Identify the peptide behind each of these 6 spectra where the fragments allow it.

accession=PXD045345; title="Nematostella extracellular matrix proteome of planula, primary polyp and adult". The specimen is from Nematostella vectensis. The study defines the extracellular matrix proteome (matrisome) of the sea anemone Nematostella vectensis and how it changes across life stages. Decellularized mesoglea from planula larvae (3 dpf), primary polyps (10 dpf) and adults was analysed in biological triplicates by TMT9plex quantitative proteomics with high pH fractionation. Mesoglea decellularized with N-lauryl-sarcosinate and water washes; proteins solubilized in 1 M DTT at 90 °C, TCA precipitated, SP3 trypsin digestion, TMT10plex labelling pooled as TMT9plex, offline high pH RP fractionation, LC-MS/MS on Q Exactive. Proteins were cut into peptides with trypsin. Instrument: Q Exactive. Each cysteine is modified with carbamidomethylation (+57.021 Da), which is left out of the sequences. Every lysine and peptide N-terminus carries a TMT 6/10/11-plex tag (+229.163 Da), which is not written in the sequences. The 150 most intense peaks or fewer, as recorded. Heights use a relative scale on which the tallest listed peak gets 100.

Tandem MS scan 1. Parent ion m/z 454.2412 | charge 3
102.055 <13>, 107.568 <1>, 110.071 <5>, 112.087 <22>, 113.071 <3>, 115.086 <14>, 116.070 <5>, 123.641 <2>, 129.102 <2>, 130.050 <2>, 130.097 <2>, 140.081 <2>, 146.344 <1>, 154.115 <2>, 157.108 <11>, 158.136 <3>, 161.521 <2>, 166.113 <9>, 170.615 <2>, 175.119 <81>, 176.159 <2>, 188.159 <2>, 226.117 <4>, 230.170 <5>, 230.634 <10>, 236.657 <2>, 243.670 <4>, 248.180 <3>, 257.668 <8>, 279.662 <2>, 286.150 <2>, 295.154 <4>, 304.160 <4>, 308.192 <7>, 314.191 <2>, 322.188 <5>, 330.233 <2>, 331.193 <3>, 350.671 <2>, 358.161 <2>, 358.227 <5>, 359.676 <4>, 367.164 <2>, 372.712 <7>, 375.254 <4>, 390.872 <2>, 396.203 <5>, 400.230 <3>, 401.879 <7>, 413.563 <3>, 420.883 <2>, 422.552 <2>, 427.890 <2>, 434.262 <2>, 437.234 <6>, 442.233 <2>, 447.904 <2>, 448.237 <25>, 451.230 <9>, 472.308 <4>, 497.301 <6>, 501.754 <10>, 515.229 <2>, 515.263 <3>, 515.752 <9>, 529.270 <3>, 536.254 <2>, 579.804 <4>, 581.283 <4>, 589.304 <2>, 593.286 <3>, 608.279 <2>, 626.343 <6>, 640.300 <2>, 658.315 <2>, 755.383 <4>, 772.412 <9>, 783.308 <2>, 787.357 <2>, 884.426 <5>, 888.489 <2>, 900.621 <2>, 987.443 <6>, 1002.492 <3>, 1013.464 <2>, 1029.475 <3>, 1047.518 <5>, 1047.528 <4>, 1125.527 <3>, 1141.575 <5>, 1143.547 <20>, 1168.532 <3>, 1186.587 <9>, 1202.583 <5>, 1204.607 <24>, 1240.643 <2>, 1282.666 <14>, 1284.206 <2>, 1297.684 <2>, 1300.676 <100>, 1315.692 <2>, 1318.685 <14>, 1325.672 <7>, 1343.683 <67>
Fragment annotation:
- y(1) +R, 175.119
- y(2)++ +R, 166.113
- y(3)++ +E, 230.634
- y(4) +E, 589.304
- y(4)++, 295.154
- y(5)++ +E, 359.676
- b(1) +Q, 358.227
- b(2)++ +R, 257.668
- b(3)++ +E, 322.188
- b(4) +E, 772.412
- b(5)++ +E, 451.230
- b(6)++ +E, 515.752
- b(7) +R, 1186.587
- y(1)-H2O, 157.108
- y(2)-NH3, 314.191
- y(4)-H2O++, 286.150
- y(5)-H2O++, 350.671
- b(2)-NH3, 497.301
- b(3)-NH3, 626.343
- b(4)-NH3, 755.383
- b(5)-NH3, 884.426
- b(6)-NH3, 1013.464
- a(1), 330.233
- prec-H2O+++, 448.237
- immonium E, 102.055
- immonium R-NH3, 112.087
- whole tag, 230.170
Peptide matches:
1. QREEEERR	probable, 95%
PTMs: only the fixed ones; Backbone bonds with an ion: 7 of 7; Observed mass: 1359.702 Da

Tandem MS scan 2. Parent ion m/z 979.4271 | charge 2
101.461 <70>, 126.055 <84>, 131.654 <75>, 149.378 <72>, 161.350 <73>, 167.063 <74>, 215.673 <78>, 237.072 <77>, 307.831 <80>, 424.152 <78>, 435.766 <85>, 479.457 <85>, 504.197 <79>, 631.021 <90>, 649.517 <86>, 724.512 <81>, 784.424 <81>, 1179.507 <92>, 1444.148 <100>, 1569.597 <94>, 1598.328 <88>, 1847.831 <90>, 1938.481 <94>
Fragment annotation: no assignments
Peptide matches: unidentified
Observed mass: 1956.840 Da

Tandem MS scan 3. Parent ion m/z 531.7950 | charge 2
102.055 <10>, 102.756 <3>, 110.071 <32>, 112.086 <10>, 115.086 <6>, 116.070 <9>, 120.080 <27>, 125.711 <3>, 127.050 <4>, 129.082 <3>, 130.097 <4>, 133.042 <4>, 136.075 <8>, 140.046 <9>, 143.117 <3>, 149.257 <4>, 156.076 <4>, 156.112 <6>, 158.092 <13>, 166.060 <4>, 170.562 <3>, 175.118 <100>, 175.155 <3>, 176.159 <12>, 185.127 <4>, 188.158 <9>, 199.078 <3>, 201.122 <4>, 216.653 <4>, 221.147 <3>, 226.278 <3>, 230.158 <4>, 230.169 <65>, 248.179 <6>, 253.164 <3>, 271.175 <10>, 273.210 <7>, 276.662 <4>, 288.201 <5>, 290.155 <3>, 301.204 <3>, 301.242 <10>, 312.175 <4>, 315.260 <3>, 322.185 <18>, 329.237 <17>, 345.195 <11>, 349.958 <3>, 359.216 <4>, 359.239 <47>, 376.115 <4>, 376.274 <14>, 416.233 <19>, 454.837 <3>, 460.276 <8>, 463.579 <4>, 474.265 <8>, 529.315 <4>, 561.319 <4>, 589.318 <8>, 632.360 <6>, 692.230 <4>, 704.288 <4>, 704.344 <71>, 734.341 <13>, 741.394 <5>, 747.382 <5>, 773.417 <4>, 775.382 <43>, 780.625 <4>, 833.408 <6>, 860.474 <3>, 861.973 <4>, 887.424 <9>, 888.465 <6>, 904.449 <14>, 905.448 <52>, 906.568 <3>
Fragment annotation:
- y(1) +R, 175.118
- y(2) +L, 288.201
- y(3) +A, 359.239
- y(4) +D, 474.265
- y(6) +ME, 734.341
- b(1) +V, 329.237
- b(2) +M, 460.276
- b(3) +E, 589.318
- b(4) +D, 704.344
- b(5) +A, 775.382
- b(6) +L, 888.465
- y(1)-NH3, 158.092
- y(2)-NH3, 271.175
- a(1), 301.242
- a(3), 561.319
- a(5), 747.382
- a(6), 860.474
- internal-AL, 185.127
- internal-MED, 376.115
- immonium E, 102.055
- immonium R-NH3, 112.086
- whole tag, 230.169
Peptide matches:
1. VMEDALR	probable, 85%
PTMs: only the fixed ones; Backbone bonds with an ion: 6 of 6; Protein: Nuclear receptor-binding protein homolog (NEMVEDRAFT_v1g237308, A7SJJ9); Observed mass: 1061.575 Da

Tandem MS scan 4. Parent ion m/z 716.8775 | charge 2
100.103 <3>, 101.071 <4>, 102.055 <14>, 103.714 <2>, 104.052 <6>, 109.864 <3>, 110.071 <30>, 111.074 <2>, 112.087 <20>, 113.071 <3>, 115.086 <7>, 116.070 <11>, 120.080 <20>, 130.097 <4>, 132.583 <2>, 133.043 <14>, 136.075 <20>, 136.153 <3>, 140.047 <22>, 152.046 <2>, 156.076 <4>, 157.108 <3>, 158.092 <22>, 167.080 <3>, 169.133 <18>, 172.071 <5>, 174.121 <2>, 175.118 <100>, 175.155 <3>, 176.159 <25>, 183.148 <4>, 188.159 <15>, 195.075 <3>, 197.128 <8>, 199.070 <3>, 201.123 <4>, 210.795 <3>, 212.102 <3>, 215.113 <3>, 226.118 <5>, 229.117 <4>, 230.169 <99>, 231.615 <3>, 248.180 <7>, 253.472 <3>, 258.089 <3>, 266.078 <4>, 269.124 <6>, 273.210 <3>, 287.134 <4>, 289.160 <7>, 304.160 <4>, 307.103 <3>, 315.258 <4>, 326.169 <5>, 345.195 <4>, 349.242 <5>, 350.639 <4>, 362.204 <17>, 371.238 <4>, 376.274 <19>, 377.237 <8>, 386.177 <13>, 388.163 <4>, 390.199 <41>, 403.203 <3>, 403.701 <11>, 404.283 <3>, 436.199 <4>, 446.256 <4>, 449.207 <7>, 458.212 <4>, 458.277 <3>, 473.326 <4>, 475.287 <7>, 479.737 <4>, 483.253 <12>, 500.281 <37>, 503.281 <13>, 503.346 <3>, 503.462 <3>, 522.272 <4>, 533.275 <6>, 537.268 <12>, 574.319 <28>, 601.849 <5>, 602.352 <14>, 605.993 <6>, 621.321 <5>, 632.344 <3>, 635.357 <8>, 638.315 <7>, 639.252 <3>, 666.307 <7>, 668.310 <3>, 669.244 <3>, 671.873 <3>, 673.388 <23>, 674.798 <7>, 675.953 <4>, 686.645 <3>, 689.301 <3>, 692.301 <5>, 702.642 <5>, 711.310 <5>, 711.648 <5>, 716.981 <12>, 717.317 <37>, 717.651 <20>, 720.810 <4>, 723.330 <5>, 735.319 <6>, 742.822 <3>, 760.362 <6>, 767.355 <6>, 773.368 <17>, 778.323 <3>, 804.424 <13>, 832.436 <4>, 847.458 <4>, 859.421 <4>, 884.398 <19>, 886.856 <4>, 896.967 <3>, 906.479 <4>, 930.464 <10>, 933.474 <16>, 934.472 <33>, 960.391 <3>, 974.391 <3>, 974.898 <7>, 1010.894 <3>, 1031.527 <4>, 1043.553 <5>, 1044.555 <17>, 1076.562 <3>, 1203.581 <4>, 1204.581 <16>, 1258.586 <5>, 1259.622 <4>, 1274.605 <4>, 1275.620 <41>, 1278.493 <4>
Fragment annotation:
- y(1) +R, 175.118
- y(2) +E, 304.160
- y(4) +PV, 500.281
- y(6) +ME, 760.362
- y(7) +V, 859.421
- y(8) +A, 930.464
- y(9) +I, 1043.553
- y(9)++, 522.272
- b(1) +C, 390.199
- b(2) +I, 503.281
- b(3) +A, 574.319
- b(4) +V, 673.388
- b(5) +M, 804.424
- b(6) +E, 933.474
- y(1)-H2O, 157.108
- y(1)-NH3, 158.092
- y(2)-NH3, 287.134
- y(4)-NH3, 483.253
- a(1), 362.204
- a(2), 475.287
- internal-EPV, 326.169
- immonium E, 102.055
- immonium M, 104.052
- immonium R-NH3, 112.087
- immonium C(cam), 133.043
- whole tag, 230.169
Peptide matches:
1. CIAVMEPVER	confident, 98%
PTMs: only the fixed ones; Backbone bonds with an ion: 8 of 9; Protein: PAS domain-containing protein (NEMVEDRAFT_v1g18790, A7T0G4); Observed mass: 1431.740 Da

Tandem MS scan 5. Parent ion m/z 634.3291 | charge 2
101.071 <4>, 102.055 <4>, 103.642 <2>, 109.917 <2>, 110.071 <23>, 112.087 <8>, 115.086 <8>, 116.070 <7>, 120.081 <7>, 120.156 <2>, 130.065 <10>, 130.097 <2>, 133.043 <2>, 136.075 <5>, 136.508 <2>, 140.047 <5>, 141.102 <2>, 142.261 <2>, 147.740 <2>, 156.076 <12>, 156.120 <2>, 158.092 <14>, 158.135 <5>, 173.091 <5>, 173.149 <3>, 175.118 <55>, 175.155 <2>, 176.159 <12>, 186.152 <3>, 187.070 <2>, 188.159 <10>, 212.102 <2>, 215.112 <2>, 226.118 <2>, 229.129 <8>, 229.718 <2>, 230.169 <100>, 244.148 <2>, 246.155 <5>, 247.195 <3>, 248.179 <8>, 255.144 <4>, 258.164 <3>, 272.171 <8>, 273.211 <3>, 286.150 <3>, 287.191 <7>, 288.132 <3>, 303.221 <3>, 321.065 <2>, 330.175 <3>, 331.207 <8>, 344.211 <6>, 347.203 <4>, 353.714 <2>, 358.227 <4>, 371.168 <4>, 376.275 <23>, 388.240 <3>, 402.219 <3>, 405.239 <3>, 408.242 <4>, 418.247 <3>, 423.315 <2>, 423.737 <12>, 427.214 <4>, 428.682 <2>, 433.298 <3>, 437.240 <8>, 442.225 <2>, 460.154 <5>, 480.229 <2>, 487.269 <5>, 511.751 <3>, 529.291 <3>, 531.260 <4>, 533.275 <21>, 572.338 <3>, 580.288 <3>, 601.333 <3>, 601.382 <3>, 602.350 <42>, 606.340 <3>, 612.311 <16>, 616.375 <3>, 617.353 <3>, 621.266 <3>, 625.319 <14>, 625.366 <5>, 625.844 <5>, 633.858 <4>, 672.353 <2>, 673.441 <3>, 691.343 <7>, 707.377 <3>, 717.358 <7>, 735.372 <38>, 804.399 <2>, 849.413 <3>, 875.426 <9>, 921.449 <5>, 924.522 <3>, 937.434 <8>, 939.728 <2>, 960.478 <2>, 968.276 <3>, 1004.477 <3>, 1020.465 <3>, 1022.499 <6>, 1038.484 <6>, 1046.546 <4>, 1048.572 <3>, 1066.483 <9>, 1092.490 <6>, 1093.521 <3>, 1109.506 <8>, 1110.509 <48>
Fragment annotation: no assignments
Peptide matches: no peptide assigned
Observed mass: 1266.644 Da

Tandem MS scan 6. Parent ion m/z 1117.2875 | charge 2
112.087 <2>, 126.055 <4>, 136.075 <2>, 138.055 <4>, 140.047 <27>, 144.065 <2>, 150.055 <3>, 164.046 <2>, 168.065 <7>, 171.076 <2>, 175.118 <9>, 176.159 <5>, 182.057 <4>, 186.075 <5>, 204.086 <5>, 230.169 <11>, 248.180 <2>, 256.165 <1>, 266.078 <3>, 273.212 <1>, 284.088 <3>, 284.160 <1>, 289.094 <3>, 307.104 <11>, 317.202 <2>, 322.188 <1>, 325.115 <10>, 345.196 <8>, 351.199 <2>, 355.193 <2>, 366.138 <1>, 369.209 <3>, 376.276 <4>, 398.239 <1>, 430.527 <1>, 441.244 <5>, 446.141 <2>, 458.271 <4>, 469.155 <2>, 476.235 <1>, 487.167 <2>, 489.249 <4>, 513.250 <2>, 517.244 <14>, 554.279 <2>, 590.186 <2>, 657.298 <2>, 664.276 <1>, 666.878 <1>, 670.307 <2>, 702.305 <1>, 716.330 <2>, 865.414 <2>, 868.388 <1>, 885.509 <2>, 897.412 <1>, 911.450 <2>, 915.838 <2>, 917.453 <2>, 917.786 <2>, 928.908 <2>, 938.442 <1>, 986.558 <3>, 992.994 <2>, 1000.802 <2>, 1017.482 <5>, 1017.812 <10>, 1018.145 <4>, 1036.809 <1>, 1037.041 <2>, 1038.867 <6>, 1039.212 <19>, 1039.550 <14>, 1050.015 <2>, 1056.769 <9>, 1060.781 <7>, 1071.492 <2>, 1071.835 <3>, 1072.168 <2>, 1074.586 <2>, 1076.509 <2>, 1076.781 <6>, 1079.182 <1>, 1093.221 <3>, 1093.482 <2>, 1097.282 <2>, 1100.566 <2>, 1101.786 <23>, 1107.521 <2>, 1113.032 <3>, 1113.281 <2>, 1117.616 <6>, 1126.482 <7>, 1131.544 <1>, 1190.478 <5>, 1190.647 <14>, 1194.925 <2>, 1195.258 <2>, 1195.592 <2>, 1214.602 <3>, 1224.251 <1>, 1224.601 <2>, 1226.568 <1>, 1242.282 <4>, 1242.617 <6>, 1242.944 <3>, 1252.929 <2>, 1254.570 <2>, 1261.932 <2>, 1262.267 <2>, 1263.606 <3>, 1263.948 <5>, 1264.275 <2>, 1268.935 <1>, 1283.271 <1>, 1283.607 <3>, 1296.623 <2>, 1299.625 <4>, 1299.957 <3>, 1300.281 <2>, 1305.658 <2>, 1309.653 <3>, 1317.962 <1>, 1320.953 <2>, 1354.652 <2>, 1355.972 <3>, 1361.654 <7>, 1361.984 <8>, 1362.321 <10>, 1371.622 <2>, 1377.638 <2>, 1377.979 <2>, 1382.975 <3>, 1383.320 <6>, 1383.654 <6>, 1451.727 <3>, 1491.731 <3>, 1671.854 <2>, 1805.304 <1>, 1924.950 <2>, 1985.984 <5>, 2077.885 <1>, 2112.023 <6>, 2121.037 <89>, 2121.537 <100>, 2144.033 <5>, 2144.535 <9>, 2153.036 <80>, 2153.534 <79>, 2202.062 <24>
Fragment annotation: no assignments
Peptide matches: unassigned
Observed mass: 2232.560 Da